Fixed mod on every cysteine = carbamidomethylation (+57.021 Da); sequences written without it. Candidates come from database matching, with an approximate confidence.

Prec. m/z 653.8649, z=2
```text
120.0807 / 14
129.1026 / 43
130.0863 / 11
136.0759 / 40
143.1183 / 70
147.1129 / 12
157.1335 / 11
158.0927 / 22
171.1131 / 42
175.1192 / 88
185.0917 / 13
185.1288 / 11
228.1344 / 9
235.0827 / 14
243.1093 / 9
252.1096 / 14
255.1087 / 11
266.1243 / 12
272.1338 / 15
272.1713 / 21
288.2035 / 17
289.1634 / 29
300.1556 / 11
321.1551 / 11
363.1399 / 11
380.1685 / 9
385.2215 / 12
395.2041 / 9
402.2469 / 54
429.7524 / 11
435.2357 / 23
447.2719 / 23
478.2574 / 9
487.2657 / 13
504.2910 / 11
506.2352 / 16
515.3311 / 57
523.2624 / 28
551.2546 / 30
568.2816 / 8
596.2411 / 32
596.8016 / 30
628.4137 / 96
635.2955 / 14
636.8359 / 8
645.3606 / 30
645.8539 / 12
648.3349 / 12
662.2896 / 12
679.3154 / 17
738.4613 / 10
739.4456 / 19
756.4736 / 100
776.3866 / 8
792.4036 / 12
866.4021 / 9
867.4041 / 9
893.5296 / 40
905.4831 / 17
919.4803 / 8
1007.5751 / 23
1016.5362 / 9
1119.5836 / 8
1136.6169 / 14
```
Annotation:
ion	m/z
y1+ +R	175.1192
y2+ +N	289.1634
y3+ +I	402.2469
y4+ +I	515.3311
y5+ +L	628.4137
y6+ +Q	756.4736
y7+ +H	893.5296
y7++	447.2719
y8+ +N	1007.5751
y8++	504.2910
y9+ +E	1136.6169
b2+ +GL	171.1131
b3+ +E	300.1556
b5+ +NH	551.2546
b6+ +Q	679.3154
b7+ +L	792.4036
b8+ +I	905.4831
y1-NH3+	158.0927
y2-NH3+	272.1338
y3-NH3+	385.2215
y6-NH3+	739.4456
y9-NH3+	1119.5836
b6-NH3+	662.2896
a2+	143.1183
a5+	523.2624
internal-IN	228.1344
internal-NH	252.1096
internal-HQ	266.1243
internal-NHQ	380.1685
Assignment: GLENHQLIINR
Match probability: 99%
PTMs: none | Monoisotopic mass: 1305.7153 Da | Precursor mass error: -0.1 ppm | Residues whose order the peaks leave open: G1-L2

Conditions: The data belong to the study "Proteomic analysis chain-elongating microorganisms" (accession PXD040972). Sample details: organism: Clostridium kluyveri-dominated enrichment culture; material: cell pellet; medium: mineral medium. The protein sample was treated with trypsin for digestion. Note that the data were acquired on Q Exactive with HCD fragmentation.